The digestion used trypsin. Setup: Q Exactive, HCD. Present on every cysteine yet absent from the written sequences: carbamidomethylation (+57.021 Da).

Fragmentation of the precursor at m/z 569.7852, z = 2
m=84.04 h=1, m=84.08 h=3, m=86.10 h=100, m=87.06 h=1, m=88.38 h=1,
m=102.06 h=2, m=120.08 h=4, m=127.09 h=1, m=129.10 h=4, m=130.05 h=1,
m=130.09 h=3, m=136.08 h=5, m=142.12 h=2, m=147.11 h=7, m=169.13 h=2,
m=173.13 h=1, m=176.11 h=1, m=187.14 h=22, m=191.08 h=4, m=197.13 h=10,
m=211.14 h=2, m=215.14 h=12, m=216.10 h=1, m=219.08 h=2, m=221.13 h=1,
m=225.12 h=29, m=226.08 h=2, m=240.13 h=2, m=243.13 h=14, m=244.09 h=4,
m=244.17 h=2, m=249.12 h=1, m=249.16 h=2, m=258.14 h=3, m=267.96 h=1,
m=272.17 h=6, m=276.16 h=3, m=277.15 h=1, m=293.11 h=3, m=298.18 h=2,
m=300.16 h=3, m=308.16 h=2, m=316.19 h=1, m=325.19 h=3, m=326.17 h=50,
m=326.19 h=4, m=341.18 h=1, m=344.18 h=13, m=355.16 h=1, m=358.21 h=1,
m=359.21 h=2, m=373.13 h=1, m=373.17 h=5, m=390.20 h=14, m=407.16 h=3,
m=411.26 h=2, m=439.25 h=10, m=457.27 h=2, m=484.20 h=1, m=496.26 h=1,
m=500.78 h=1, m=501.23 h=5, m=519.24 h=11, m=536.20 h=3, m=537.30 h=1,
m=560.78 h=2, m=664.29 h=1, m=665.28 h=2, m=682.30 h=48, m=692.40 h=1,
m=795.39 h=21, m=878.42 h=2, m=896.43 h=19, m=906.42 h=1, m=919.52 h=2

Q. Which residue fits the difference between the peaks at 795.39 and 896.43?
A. The gap is 101.04, which matches threonine (T), residue mass 101.05.

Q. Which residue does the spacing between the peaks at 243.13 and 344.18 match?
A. Spacing 101.05 -> threonine (T), residue mass 101.05.

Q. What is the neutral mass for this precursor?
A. 1137.556 Da, from (m/z − 1.00728) × 2.

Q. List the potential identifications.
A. (+42.01)-SITLYENEK
Estimated probability: 99%
Other possibilities: nothing close

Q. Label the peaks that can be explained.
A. 84.04 immonium E-H2O; 84.08 immonium K-NH3; 86.10 immonium L/I; 87.06 immonium N; 102.06 a1; 129.10 y1-H2O; 130.05 b1; 130.09 y1-NH3; 136.08 immonium Y; 147.11 y1; 215.14 a2; 216.10 internal-EN-CO; 225.12 b2-H2O; 226.08 internal-EN-H2O; 243.13 b2; 244.09 internal-EN; 249.16 internal-LY-CO; 258.14 y2-H2O; 276.16 y2; 277.15 internal-LY; 293.11 internal-YE; 316.19 a3; 326.17 b3-H2O; 344.18 b3; 373.13 internal-ENE; 373.17 y3-NH3; 390.20 y3; 407.16 internal-YEN; 439.25 b4-H2O; 457.27 b4; 496.26 y8-H2O^2+; 501.23 y4-H2O; 519.24 y4; 536.20 internal-YENE; 560.78 precursor-H2O^2+; 664.29 y5-H2O; 665.28 y5-NH3; 682.30 y5; 795.39 y6; 878.42 y7-H2O; 896.43 y7